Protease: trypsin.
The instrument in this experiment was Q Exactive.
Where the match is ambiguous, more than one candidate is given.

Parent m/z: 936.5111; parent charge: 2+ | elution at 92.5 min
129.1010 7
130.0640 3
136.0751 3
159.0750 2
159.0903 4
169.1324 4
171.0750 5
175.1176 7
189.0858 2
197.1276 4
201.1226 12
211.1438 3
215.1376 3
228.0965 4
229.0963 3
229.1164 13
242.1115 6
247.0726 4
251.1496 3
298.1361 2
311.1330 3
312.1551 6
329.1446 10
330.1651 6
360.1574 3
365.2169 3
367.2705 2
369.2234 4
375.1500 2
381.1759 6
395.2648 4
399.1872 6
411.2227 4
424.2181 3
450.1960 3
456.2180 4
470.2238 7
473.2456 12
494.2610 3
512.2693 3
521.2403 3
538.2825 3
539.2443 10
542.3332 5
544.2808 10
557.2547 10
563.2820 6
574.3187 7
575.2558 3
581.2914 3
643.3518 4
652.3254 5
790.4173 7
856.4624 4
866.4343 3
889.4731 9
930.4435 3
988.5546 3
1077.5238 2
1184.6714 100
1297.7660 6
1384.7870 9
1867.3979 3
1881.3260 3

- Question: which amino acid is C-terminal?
  Residue: arginine (R).

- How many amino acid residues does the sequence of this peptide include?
  19 amino acid residues.

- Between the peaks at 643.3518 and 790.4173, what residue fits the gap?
  The gap equals 147.0655 and corresponds to phenylalanine (F), which has a residue mass of 147.0684.

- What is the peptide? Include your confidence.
  DITSASIPVVVFVAPSGGR, very high, 99%

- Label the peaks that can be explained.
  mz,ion
175.1176,y(1)
473.2456,y(5)
544.2808,y(6)
643.3518,y(7)
790.4173,y(8)
889.4731,y(9)
988.5546,y(10)
1184.6714,y(12)
1297.7660,y(13)
1384.7870,y(14)
229.1164,b(2)
330.1651,b(3)
575.2558,b(6)
456.2180,y(5)-NH3
312.1551,b(3)-H2O
399.1872,b(4)-H2O
470.2238,b(5)-H2O
557.2547,b(6)-H2O
201.1226,a(2)
159.0750,internal SA
169.1324,internal PV-CO
171.0750,internal TS-H2O
189.0858,internal TS
197.1276,internal PV
211.1438,internal IP
215.1376,internal IT
242.1115,internal PSG
395.2648,internal PVVV
542.3332,internal PVVVF